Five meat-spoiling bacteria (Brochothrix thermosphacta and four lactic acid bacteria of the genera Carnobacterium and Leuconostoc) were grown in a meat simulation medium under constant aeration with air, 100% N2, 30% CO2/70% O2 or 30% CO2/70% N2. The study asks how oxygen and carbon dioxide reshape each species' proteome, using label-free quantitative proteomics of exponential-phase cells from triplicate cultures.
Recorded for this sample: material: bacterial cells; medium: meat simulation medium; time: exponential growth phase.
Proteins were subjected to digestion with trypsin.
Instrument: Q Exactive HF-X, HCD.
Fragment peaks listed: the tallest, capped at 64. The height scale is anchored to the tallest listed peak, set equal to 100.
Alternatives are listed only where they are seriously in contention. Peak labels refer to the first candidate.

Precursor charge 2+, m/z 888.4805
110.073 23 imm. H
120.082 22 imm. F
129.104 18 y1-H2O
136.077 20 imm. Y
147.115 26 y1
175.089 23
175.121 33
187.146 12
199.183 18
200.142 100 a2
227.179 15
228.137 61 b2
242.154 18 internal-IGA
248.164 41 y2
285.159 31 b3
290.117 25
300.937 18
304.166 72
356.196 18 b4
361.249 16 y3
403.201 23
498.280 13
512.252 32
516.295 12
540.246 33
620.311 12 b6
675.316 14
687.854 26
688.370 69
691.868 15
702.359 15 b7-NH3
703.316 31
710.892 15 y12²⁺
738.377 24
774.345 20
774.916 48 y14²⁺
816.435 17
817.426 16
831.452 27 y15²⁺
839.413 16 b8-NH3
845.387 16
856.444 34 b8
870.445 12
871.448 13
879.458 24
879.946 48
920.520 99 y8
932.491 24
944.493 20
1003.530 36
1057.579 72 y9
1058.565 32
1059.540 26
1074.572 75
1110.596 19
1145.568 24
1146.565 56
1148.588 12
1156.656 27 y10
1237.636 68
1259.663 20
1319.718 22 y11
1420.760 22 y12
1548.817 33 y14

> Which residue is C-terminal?
K, lysine.

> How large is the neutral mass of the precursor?
Mass (neutral) 1774.946 Da, computed as (m/z − 1.00728) × 2.

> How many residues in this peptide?
16 amino acid residues.

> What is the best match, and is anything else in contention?
NIGATYVHPDVTFLTK - confident
Probable second peptide in the scan: VSDTHYAATWLLDER [z=2] - y1 175.121, y2 304.166, b5 540.246, b6 703.316, b8 845.387, y7 932.491, y8 1003.530, y9 1074.572, y10 1237.636